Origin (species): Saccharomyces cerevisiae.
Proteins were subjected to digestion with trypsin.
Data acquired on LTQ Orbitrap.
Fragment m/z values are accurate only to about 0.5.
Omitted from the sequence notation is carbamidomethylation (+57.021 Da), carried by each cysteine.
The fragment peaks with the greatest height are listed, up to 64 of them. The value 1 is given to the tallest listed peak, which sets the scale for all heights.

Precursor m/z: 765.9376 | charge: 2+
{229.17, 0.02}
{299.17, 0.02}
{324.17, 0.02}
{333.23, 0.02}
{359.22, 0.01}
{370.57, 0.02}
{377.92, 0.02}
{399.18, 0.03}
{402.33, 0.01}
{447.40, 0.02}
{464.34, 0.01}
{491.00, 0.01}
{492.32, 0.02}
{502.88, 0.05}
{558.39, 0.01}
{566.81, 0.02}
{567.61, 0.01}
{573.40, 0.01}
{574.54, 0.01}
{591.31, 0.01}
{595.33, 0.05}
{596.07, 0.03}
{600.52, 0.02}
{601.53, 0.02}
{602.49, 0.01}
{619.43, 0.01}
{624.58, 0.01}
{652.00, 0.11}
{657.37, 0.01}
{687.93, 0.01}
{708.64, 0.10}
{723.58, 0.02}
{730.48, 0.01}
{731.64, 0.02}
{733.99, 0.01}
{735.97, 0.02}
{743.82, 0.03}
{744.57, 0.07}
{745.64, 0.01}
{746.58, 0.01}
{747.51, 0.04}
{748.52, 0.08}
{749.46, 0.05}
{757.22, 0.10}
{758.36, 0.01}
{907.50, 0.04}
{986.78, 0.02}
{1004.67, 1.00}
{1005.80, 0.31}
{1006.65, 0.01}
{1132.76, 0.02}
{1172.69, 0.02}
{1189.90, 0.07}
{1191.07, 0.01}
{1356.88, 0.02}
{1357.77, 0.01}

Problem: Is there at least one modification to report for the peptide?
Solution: None to report.

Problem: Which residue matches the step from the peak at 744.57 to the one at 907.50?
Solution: Observed 162.93, residue mass 163.06, matched to tyrosine (Y).

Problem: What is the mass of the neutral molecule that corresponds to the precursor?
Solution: 1529.861 Da [(m/z − 1.00728) × 2].

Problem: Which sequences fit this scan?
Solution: DIIGKPYGSQIAIR
P(correct): 99%
Alternative assignments: none found

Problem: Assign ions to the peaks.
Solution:
* 229.17 = b2
* 399.18 = b4
* 502.88 = y9^2
* 566.81 = y10^2
* 595.33 = y11^2
* 600.52 = y5
* 652.00 = y12^2
* 708.64 = y13^2
* 744.57 = y7
* 745.64 = y7 13C
* 757.22 = precursor-H2O^2
* 907.50 = y8
* 1004.67 = y9
* 1005.80 = y9 13C
* 1132.76 = y10
* 1189.90 = y11
* 1191.07 = y11 13C
* 1356.88 = b13
* 1357.77 = b13 13C

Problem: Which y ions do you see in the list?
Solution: y5, y7, y8, y9, y10, y11, y12 and y13.

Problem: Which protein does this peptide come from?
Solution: tRNA (adenine(58)-N(1))-methyltransferase catalytic subunit TRM61 (GCD14, P46959), residues 50 to 63.

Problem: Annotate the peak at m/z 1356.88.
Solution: m/z 1356.88, ion b13, the first 13 residues (DIIGKPYGSQIAI), charge 1+.

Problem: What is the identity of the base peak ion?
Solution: m/z 1004.67 is assigned as y9, that is, the last 9 residues (PYGSQIAIR), charge 1+.